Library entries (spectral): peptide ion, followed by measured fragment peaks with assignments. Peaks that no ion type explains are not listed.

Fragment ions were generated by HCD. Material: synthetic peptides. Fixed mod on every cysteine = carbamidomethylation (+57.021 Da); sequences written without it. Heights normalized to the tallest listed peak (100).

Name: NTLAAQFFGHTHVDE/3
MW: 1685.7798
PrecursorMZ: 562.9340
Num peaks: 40
110.071 35 immonium H
120.081 72 immonium F
143.082 52 internal AA
148.060 35 y1
157.134 20 internal LA-CO
185.129 32 internal LA
187.144 44 internal TL-CO
188.103 100 a2
197.129 26 internal TL-H2O
198.088 31 b2-H2O
200.103 38 internal AQ
215.102 14 internal VD
215.139 32 internal TL
216.098 80 b2
263.087 42 y2
271.141 36 internal AAQ
311.172 29 b3-H2O
312.154 22 b3-NH3
329.182 16 b3
418.211 16 internal AAQF
453.244 12 b5-H2O
499.218 35 y4
544.741 20 y9^2
557.265 14 precursor-NH3^3
599.768 22 y10-H2O^2
600.263 71 y5
608.770 20 y10^2
644.292 41 y11^2
670.801 12 y12-H2O^2
671.297 16 y12-NH3^2
679.810 63 y12^2
728.367 13 b7-H2O
736.356 23 y13^2
736.852 25 y13^2 iso1
776.335 12 y7-H2O
794.345 75 y7
941.414 75 y8
1088.483 63 y9
1199.521 14 y10-NH3
1287.571 14 y11
Est. probability: 99%

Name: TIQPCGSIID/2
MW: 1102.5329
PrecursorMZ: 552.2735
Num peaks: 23
101.071 7 immonium Q
134.045 23 y1
187.144 51 a2
215.139 37 b2
247.129 68 y2
258.091 4 internal PC
343.198 42 b3
504.267 4 y5
515.229 9 internal PCGSI
543.270 22 precursor-H2O^2
543.764 8 precursor-NH3^2
600.280 5 b5
628.314 7 internal PCGSII
743.337 21 y7-H2O
761.350 60 y7
829.424 5 a8
839.407 100 b8-H2O
857.419 89 b8
871.397 10 y8-H2O
872.388 7 y8-NH3
889.411 25 y8
952.491 15 b9-H2O
970.508 8 b9
Est. probability: 99%

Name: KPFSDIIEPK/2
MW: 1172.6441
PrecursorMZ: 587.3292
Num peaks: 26
120.081 3 immonium F
129.102 24 y1-H2O
147.113 4 y1
209.129 2 b2-NH3
217.134 3 internal PF-CO
226.155 24 b2
244.166 100 y2
245.128 2 internal PF
355.200 10 y3-H2O
447.189 3 internal PFSD
486.291 3 y4
514.281 4 b9^2
523.282 50 y9^2
560.268 3 internal PFSDI
575.286 7 b5
578.324 78 precursor-H2O^2
578.819 95 precursor-NH3^2
599.376 9 y5
673.354 4 internal PFSDII
688.368 5 b6
902.494 2 a8
912.481 6 b8-H2O
913.472 7 b8-NH3
930.494 71 b8
948.503 25 y8
1045.557 58 y9
Est. probability: 99%

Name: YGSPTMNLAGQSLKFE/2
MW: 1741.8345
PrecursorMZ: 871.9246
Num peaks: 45
120.081 6 immonium F
136.076 10 immonium Y
199.108 4 internal PT
221.092 17 b2
242.187 6 internal LK
295.129 30 y2
308.124 17 b3
329.217 4 internal SLK
423.224 41 y3
444.190 6 internal PTMN
488.212 5 b5-H2O
506.222 4 b5
536.308 8 y4
557.275 8 internal PTMNL
619.250 7 b6-H2O
623.340 24 y5
628.312 5 internal PTMNLA
637.264 7 b6
709.362 8 y13-H2O^2
709.855 9 y13-NH3^2
718.366 100 y13^2
751.402 4 y6
752.877 27 y14-H2O^2
761.882 23 y14^2
789.395 4 b15-H2O^2
789.897 5 b15-H2O^2 iso1
798.396 9 b15^2
808.420 39 y7
846.385 6 b8-H2O
847.369 8 b8-NH3
862.918 19 precursor-H2O^2
864.389 9 b8
879.457 38 y8
917.423 6 b9-H2O
918.404 7 b9-NH3
935.429 9 b9
992.547 14 y9
1106.583 27 y10
1120.506 7 b11
1207.537 4 b12
1237.630 16 y11
1302.617 8 b13-H2O
1320.628 9 b13
1338.673 10 y12
1435.729 21 y13
Est. probability: 98%